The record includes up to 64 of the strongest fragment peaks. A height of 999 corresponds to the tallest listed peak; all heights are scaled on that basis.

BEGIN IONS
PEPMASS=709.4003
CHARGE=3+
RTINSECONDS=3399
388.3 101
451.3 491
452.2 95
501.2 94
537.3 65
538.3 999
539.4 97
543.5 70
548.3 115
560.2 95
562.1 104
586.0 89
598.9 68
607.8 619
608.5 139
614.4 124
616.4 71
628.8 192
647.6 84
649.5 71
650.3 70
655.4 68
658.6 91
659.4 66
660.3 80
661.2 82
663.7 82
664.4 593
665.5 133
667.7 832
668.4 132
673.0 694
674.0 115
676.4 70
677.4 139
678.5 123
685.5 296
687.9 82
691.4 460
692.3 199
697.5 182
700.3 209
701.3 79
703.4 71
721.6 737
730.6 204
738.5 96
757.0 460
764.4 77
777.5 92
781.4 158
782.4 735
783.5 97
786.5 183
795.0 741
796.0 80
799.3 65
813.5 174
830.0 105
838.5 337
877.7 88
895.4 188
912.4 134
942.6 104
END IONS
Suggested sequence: LEEELANLK(+304.21)DESK(+304.21) - 99%
Modified residues: a TMTpro tag on K9 and a TMTpro tag on K13
Chemical formula: C80[13C]14H158N18[15N]4O32
Cleavages seen: 10 of 12
Species: Homo sapiens
Ion assignments:
| m/z | ion |
|---|---|
| 538.3 | y(2) |
| 795.0 | b(11)^2+ |
| 721.6 | y(7)^2+ |
| 782.4 | y(4) |
| 673.0 | b(9)^2+ |
| 664.4 | y(6)^2+ |
| 451.3 | y(1) |
| 757.0 | y(8)^2+ |
| 838.5 | b(12)^2+ |
| 730.6 | b(10)^2+ |
| 813.5 | y(9)^2+ |
| 781.4 | b(7)-18 |
| 912.4 | b(8) |
| 614.4 | b(5) |
| 942.6 | y(11)^2+ |
| 783.5 | y(4) isotope |
| 539.4 | y(2) isotope |
| 452.2 | y(1) isotope |
| 501.2 | b(4) |
| 764.4 | y(4)-18 |
| 703.4 | precursor-18^3+ |
| 655.4 | y(6)-18^2+ |
| 799.3 | b(7) |

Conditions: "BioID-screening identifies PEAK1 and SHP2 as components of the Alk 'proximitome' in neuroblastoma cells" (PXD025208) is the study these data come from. The sample was prepared from Homo sapiens. The proteins had been digested by trypsin. The instrument was Orbitrap Fusion Lumos, and the fragmentation method was CID. Fragment tolerance: 0.5 m/z.